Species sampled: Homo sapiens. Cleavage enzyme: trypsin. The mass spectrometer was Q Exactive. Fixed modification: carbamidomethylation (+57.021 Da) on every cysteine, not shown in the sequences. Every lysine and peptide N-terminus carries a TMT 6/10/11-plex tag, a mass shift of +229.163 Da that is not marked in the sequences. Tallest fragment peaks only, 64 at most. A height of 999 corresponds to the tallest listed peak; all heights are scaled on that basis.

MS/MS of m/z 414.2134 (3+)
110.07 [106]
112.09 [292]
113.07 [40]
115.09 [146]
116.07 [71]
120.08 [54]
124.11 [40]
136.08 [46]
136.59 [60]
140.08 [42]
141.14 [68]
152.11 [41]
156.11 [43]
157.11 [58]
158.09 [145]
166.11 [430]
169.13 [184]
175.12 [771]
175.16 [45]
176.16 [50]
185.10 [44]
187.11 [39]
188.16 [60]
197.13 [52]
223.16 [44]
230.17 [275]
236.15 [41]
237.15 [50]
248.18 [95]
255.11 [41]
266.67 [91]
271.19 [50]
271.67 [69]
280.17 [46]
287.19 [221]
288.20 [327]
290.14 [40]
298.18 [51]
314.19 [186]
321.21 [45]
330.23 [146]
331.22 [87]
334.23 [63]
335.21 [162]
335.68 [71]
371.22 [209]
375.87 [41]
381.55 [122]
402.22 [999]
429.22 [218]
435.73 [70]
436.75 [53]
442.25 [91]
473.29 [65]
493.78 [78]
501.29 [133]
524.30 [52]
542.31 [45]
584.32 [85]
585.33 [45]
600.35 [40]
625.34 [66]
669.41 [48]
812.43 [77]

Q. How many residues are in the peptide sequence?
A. The peptide is 8 residues long.

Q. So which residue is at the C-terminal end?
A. Arginine, i.e. R.

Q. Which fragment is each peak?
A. [(175.12, "y1 +R"), (331.22, "y2 +R"), (166.11, "y2 2+"), (280.17, "y4 2+ +ID"), (287.19, "b1 +G"), (402.22, "b2 +D"), (501.29, "b3 +V"), (157.11, "y1-H2O"), (158.09, "y1-NH3"), (314.19, "y2-NH3"), (429.22, "y3-NH3"), (542.31, "y4-NH3"), (371.22, "y6-H3PO4 2+"), (584.32, "b4-H3PO4"), (812.43, "b6-H3PO4"), (473.29, "a3"), (381.55, "prec-H3PO4 3+"), (112.09, "imm R-NH3"), (230.17, "cleaved tag")]

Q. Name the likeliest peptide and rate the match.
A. GDVT(ph)IDRR
Confidence: 0.99
Other contenders: n/a

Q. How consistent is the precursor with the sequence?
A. The error is +0.7 ppm, given a calculated m/z of 414.2131.